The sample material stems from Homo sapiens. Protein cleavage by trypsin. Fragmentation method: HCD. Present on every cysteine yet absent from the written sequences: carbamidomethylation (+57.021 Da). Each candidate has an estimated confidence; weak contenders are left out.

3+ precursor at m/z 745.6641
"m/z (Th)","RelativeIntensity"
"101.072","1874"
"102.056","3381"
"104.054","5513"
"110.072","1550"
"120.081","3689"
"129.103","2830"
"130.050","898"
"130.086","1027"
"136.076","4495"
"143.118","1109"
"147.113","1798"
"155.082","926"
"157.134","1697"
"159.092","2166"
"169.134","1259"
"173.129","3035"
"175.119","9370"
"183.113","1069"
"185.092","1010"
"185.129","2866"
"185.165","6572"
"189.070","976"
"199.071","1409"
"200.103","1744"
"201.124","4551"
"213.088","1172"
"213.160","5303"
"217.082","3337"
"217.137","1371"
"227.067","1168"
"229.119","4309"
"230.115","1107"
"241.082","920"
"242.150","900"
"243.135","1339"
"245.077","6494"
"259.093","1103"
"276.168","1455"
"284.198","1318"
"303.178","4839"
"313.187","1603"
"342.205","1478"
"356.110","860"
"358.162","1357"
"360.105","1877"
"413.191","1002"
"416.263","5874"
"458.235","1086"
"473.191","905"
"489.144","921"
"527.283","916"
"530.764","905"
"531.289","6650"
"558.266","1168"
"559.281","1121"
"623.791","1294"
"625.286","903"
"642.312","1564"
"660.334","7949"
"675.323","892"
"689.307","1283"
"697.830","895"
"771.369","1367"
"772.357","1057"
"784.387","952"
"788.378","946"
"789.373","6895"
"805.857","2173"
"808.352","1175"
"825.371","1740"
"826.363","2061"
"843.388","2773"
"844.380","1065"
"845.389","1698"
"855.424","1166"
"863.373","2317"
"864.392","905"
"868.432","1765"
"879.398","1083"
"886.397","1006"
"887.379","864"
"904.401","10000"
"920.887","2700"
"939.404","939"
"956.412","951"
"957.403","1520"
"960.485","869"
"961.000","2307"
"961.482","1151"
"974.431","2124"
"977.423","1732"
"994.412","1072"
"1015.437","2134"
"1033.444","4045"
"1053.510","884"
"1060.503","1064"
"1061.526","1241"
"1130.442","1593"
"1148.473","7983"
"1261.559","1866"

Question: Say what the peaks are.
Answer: y1 +R 175.119, y2 +Q 303.178, y3 +L 416.263, y4 +D 531.289, y5 +E 660.334, y6 +E 789.373, y7 +D 904.401, y8 +E 1033.444, y9 +D 1148.473, y10 +L 1261.559, b2 +VL 213.160, b3 +E 342.205, b5 +AN 527.283, b6 +D 642.312, b9 +GSG 843.388, b10 +M 974.431, y6-H2O 771.369, y6-NH3 772.357, y7-H2O 886.397, y7-NH3 887.379, y8-H2O 1015.437, b6-NH3 625.286, b9-H2O 825.371, b9-NH3 826.363, b10-H2O 956.412, b10-NH3 957.403, a2 185.165, int(GM) 189.070, int(LD-CO) 201.124, int(DE-CO) 217.082, int(DE-H2O) 227.067, int(LD) 229.119, int(EE-H2O) 241.082, int(LQ) 242.150, int(LE) 243.135, int(DE) 245.077, int(EE) 259.093, int(LDE) 358.162, int(DED) 360.105, int(LDED) 473.191, int(DEDE) 489.144, immonium Q 101.072, immonium E 102.056, immonium M 104.054

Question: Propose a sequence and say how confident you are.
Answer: VLEANDGSGMLDEDEEDLQR, near certain